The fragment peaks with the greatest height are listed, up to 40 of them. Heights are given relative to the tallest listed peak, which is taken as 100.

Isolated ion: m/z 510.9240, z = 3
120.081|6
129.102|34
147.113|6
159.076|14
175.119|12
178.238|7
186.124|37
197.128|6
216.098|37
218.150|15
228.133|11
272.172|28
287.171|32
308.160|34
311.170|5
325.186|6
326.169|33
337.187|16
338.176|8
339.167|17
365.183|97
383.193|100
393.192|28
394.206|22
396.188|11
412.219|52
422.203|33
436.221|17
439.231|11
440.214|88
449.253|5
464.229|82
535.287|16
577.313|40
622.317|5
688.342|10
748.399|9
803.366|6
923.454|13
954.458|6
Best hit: EPVQVSADQLASMR
Est. probability: 0.90
Formula: C63H107N19O23S | Error: -0.4 ppm | Explained intensity: 29% | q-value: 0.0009 | From protein: Carbonic anhydrase (LOC113497024, A0A7E5VVF0) | Residues: 215-228 | Species: Trichoplusia ni | Measured neutral mass: 1529.750 Da
Fragment ions:
120.081|6 unassigned
129.102|34 unassigned
147.113|6 unassigned
159.076|14 unassigned
175.119|12 y1
178.238|7 unassigned
186.124|37 unassigned
197.128|6 unassigned
216.098|37 unassigned
218.150|15 unassigned
228.133|11 unassigned
272.172|28 unassigned
287.171|32 unassigned
308.160|34 b3-18
311.170|5 unassigned
325.186|6 int(PVQ)
326.169|33 b3
337.187|16 unassigned
338.176|8 unassigned
339.167|17 unassigned
365.183|97 unassigned
383.193|100 unassigned
393.192|28 y3
394.206|22 unassigned
396.188|11 unassigned
412.219|52 unassigned
422.203|33 unassigned
436.221|17 b4-18
439.231|11 unassigned
440.214|88 unassigned
449.253|5 unassigned
464.229|82 y4
535.287|16 b5-18
577.313|40 y5
622.317|5 b6-18
688.342|10 y6-17
748.399|9 unassigned
803.366|6 y7-17
923.454|13 unassigned
954.458|6 b9

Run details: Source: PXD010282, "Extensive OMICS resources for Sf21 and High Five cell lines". The study's record names Spodoptera frugiperda and Trichoplusia ni. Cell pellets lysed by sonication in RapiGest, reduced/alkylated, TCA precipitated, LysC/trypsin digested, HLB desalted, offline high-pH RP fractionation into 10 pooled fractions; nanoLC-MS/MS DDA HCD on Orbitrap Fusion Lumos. Sample details: strain: High Five; material: cells; extract: tryptic peptides, high pH reversed-phase prefractionated; method: MaxQuant Andromeda peak list, HCD FTMS. The sample was digested using trypsin. Fragment m/z values are singly charged equivalents where a charge could be assigned, and as recorded otherwise.